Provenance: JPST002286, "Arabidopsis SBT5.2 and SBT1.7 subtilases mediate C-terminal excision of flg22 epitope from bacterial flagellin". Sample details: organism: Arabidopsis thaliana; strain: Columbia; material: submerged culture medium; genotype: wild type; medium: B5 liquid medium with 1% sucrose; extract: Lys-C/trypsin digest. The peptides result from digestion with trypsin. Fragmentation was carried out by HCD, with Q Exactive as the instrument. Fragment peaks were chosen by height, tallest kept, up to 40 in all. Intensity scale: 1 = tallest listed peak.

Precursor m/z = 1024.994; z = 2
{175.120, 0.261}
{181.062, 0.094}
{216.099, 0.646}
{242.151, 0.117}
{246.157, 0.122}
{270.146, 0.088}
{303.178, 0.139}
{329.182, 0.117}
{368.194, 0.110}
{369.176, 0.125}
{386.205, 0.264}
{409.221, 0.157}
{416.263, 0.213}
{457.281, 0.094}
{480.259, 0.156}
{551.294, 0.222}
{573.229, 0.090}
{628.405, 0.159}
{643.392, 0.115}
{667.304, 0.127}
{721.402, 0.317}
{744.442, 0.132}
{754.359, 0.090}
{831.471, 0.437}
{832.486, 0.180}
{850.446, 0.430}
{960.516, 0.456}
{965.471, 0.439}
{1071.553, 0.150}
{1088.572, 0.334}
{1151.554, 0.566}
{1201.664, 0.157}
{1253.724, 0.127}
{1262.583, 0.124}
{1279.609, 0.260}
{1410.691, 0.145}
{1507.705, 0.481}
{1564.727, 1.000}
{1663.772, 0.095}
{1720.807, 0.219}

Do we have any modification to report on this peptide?
No modifications to list.

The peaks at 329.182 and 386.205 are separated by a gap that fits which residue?
Gap: 57.023 | Match: glycine (G) | Residue mass: 57.021

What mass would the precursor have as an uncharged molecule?
Multiplying (m/z − 1.00728) by 2 gives a neutral mass of 2047.973 Da.

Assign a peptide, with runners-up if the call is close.
SQIGVGPMQWDEGLAAYAR
Assignment confidence: very high

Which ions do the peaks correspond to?
175.120 [y1+] | 216.099 [b2+] | 242.151 [int(QI)] | 246.157 [y2+] | 329.182 [b3+] | 368.194 [b4-H2O+] | 369.176 [b4-NH3+] | 386.205 [b4+] | 409.221 [y3+] | 480.259 [y4+] | 551.294 [y5+] | 721.402 [y7+] | 754.359 [y13++] | 850.446 [y8+] | 965.471 [y9+] | 1151.554 [y10+] | 1262.583 [y11-NH3+] | 1279.609 [y11+] | 1507.705 [y13+] | 1564.727 [y14+] | 1720.807 [y16+]

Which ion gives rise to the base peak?
At m/z 1564.727: y14+, corresponding to the last 14 residues (GPMQWDEGLAAYAR), charge 1+.

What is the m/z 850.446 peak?
The ion y8+ gives the peak at m/z 850.446; it corresponds to the last 8 residues (EGLAAYAR), charge 1+.